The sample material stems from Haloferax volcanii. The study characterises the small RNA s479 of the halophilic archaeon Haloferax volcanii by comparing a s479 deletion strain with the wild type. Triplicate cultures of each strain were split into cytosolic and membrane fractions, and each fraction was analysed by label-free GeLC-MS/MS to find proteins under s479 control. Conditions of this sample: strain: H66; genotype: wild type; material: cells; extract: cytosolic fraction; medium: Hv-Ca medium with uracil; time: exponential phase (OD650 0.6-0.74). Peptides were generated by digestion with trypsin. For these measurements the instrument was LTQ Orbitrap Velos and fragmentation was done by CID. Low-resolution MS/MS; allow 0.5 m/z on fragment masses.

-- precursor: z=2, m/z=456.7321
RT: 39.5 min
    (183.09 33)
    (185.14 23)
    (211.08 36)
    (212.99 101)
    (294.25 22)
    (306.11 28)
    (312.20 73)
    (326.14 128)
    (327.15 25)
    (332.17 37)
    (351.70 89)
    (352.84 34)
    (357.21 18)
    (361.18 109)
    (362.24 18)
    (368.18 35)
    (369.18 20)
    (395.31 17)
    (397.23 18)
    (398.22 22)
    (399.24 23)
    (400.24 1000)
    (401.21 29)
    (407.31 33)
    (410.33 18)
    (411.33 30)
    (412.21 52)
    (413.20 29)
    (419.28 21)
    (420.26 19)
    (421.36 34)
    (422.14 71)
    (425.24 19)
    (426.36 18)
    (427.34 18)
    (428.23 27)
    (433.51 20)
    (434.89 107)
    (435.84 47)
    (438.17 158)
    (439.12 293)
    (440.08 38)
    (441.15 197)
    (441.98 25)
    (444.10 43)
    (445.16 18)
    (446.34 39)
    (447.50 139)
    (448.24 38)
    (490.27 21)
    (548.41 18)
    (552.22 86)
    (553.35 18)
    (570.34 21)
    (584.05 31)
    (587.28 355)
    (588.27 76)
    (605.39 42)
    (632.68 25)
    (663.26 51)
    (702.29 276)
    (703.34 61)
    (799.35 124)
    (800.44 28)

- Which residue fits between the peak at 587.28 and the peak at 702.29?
  gap=115.01; residue=aspartate (D); residue mass=115.03

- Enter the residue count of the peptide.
  7 residues long.

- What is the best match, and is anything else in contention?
  LPDPEWR
Certainty: near certain, 99%

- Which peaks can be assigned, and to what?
  183.09: a2, 211.08: b2, 326.14: b3, 351.70: y5++, 361.18: y2, 362.24: y2 isotope, 400.24: y6++, 447.50: parent-H2O++, 490.27: y3, 552.22: b5, 553.35: b5 isotope, 570.34: y4-NH3, 587.28: y4, 588.27: y4 isotope, 702.29: y5, 703.34: y5 isotope, 799.35: y6, 800.44: y6 isotope

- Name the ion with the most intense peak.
  The peak at m/z 400.24 is y6++: the last 6 residues (PDPEWR), charge 2+.

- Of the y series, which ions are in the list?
  y2, y3, y4, y5 and y6.